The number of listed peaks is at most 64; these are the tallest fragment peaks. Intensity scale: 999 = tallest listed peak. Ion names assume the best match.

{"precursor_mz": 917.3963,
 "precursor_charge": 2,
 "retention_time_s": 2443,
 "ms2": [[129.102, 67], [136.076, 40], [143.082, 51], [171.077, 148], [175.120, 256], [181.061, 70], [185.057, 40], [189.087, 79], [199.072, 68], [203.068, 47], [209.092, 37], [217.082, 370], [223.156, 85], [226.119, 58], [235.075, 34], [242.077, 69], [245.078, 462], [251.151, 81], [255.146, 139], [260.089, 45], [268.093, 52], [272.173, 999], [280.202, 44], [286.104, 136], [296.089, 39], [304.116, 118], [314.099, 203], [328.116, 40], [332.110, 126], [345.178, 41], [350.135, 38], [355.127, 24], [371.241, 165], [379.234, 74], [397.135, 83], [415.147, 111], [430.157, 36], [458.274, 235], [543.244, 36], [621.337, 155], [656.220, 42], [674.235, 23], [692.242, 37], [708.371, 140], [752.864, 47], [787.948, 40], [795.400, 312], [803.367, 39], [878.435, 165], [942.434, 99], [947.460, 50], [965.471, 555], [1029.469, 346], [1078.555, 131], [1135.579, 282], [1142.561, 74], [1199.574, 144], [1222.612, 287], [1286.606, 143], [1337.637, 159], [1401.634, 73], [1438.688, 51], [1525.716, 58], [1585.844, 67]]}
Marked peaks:
175.120	y1
272.173	y2
371.241	y3
458.274	y4
621.337	y5
708.371	y6
795.400	y7
942.434	y8
1029.469	y9
1142.561	y10
1199.574	y11
1286.606	y12
1401.634	y13
245.078	b2
332.110	b3
692.242	b7
255.146	y2-NH3
878.435	y8-CH4SO
965.471	y9-CH4SO
1078.555	y10-CH4SO
1135.579	y11-CH4SO
1222.612	y12-CH4SO
1337.637	y13-CH4SO
1438.688	y14-CH4SO
1525.716	y15-CH4SO
314.099	b3-H2O
415.147	b4-H2O
674.235	b7-H2O
217.082	a2
304.116	a3
171.077	int ST-H2O
185.057	int DS-H2O
189.087	int ST
203.068	int DS
235.075	int SM[Oxidation]
242.077	int DSG-H2O
260.089	int DSG
345.178	int SGLS
136.076	imm. Y
Peptide: DESTDSGLSM[Oxidation]SSYSVPR
Certainty: very strong
Mods: oxidation on M10
Theoretical neutral mass: 1832.7734 Da
Mass error: +2.5 ppm
Matched intensity: 83%
Bonds covered: 15 of 16
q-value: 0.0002
Protein match: Transcriptional coactivator YAP1 (YAP1, P46937)
Position in protein: 395-411

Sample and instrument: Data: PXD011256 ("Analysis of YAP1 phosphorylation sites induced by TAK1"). Sample organism: Homo sapiens. The sample: strain: HEK293T; material: cells; genotype: Flag-YAP with HA-TAK1 kinase-dead overexpression; extract: anti-Flag immunoprecipitate (YAP). The protease here was trypsin. Fragment spectra were generated by HCD and measured on LTQ Orbitrap Elite.